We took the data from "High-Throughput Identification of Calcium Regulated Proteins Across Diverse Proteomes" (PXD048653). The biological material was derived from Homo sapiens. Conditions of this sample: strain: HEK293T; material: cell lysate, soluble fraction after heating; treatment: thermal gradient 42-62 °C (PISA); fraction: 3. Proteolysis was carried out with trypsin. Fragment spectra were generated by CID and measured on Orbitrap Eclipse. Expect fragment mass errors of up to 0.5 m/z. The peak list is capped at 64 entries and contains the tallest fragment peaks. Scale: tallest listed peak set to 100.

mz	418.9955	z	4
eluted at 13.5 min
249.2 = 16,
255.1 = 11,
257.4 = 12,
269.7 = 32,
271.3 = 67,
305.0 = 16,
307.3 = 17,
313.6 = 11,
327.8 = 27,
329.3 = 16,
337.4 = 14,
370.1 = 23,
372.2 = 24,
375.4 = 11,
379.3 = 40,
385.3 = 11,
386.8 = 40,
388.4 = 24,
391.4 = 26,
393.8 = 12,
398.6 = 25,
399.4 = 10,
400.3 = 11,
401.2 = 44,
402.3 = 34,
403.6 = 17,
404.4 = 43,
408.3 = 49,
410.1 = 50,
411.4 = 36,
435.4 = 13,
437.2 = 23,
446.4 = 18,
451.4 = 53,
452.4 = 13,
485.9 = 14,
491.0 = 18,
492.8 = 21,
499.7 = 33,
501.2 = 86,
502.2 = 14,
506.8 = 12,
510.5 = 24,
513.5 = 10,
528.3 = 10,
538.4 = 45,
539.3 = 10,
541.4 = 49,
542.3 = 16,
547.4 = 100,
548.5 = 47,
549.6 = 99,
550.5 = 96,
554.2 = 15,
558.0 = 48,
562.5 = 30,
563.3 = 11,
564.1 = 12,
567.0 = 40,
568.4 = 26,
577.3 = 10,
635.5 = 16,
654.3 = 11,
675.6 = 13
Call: (tmtpro)-VHLQSEHSK(tmtpro) (99%)
Modifications: a TMTpro tag on the N-terminus and a TMTpro tag on K9 | Molecular formula: C61[13C]14H123N17[15N]4O21 | Theoretical neutral mass: 1671.9553 Da | Explained intensity: 27% | Source protein: Gamma-taxilin (TXLNG, Q9NUQ3) | Protein positions: 192-200 | Order not shown by the fragments: none
Marked peaks:
b2^2	271.3
b1	404.4
b5^2	435.4
y5^2	446.4
y1	451.4
y1 isotope	452.4
b6^2	499.7
y6^2	510.5
a2	513.5
y2	538.4
y2 isotope	539.3
b2	541.4
b2 isotope	542.3
y7^2	567.0
b7^2	568.4
y8^2	635.5
y3	675.6